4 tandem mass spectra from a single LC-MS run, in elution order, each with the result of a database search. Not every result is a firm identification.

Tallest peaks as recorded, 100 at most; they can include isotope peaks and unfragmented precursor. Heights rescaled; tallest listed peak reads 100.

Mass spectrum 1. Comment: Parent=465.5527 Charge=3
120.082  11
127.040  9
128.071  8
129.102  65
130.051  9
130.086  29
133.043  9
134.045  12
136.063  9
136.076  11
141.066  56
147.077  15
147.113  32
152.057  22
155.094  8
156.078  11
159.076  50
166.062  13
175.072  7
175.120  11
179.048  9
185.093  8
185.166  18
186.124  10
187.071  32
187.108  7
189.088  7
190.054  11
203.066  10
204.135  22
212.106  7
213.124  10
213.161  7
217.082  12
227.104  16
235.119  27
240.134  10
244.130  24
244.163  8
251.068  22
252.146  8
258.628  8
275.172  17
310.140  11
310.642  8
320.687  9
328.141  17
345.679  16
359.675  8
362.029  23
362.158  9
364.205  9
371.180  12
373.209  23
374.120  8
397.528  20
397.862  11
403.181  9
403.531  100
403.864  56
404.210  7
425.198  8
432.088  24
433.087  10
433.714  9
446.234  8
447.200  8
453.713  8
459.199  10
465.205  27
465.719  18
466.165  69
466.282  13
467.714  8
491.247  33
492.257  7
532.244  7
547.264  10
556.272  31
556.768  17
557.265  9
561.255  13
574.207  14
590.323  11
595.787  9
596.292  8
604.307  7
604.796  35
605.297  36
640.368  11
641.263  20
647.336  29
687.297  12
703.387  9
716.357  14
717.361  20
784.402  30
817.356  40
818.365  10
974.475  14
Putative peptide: ADPHW[+3.9949]HGVSEAGK
How sure: 90%
Modifications: oxidation to kynurenine on W5
Mass error: -0.9 ppm
Bonds covered: 10 of 12
Source protein: Dipeptidase (AO090023000428, Q2UHJ0)
Peak annotations: y1 = 147.113 | y2 = 204.135 | y3 = 275.172 | y4 = 404.210 | y5 = 491.247 | y7 = 647.336 | y8 = 784.402 | y9 = 974.475 | y10^2+ = 556.272 | y10^3+ = 371.180 | y11^2+ = 604.796 | y11^3+ = 403.531 | b2 = 187.071 | y1-H2O = 129.102 | y1-NH3 = 130.086 | y2-H2O = 186.124 | y2-NH3 = 187.108 | y10-H2O^2+ = 547.264 | y11-H2O^2+ = 595.787 | a2 = 159.076 | GVS internal = 244.130 | y11^3+ isotope = 403.864 | y11-H2O^2+ isotope = 596.292 | y11^2+ isotope = 605.297

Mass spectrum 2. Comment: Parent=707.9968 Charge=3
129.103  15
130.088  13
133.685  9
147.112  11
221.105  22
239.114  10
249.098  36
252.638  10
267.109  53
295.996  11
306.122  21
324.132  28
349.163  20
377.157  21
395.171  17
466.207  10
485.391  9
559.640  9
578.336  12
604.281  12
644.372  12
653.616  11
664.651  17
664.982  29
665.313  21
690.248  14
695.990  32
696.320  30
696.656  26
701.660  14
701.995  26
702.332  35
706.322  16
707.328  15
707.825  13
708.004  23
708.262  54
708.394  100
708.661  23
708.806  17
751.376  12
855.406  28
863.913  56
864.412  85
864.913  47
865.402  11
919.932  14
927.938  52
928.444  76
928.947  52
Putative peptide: EHGAPEDENRHVGDLGNFK with an M+1 precursor
How sure: 90%
Modifications: none
Bonds covered: 6 of 18
Source protein: Superoxide dismutase [Cu-Zn] (sodC, Q877B5)
Peak annotations: y1 = 147.112 | y5 = 578.336 | y15^2+ = 863.913 | y17^2+ = 927.938 | y18^3+ = 664.651 | b2 = 267.109 | b3 = 324.132 | b4 = 395.171 | y1-H2O = 129.103 | y1-NH3 = 130.088 | y15-NH3^2+ = 855.406 | b2-H2O = 249.098 | b3-H2O = 306.122 | b4-H2O = 377.157 | a2 = 239.114 | precursor-H2O^3+ = 701.660 | precursor-NH3^3+ = 701.995 | y18^3+ isotope = 664.982 | y18^3+ 2nd isotope = 665.313 | precursor-NH3^3+ isotope = 702.332 | y15^2+ isotope = 864.412 | y15^2+ 2nd isotope = 864.913 | y17^2+ isotope = 928.444 | y17^2+ 2nd isotope = 928.947

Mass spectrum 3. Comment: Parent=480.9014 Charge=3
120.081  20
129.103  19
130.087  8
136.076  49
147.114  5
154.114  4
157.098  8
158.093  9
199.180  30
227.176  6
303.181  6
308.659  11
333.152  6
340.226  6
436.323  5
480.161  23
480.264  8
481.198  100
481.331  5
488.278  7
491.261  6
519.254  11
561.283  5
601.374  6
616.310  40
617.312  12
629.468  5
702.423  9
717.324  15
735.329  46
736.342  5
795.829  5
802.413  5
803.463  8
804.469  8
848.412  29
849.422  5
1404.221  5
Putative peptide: NAFITNYPSEQR with an M+1 precursor
How sure: 80%
Peak annotations: y2 = 303.181 | y4 = 519.254 | y5 = 616.310 | y5^2+ = 308.659 | b3 = 333.152 | a2 = 158.093 | imm F = 120.081 | imm Y = 136.076 | y5 isotope = 617.312

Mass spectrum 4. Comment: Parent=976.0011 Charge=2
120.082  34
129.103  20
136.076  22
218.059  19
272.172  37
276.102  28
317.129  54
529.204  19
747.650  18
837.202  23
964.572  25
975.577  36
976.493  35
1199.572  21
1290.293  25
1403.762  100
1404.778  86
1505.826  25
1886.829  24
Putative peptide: C[+57.0215]GVETPENVLFGYVIPR with an M+1 precursor
How sure: 85%
Modifications: carbamidomethylation on C1
Bonds covered: 5 of 16
Source protein: DNA, SC003 (AO090003000876, Q2UKB6)
Peak annotations: y2 = 272.172 | y8 = 964.572 | y12 = 1403.762 | b2 = 218.059 | b3 = 317.129 | b5-H2O = 529.204 | imm F = 120.082 | imm Y = 136.076 | y12 isotope = 1404.778

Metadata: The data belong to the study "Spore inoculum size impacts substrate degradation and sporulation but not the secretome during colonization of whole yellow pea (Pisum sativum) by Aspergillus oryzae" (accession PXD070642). The study covers Lathyrus oleraceus and Aspergillus oryzae RIB40. The peptides result from digestion with trypsin. Measured on Orbitrap Exploris 480.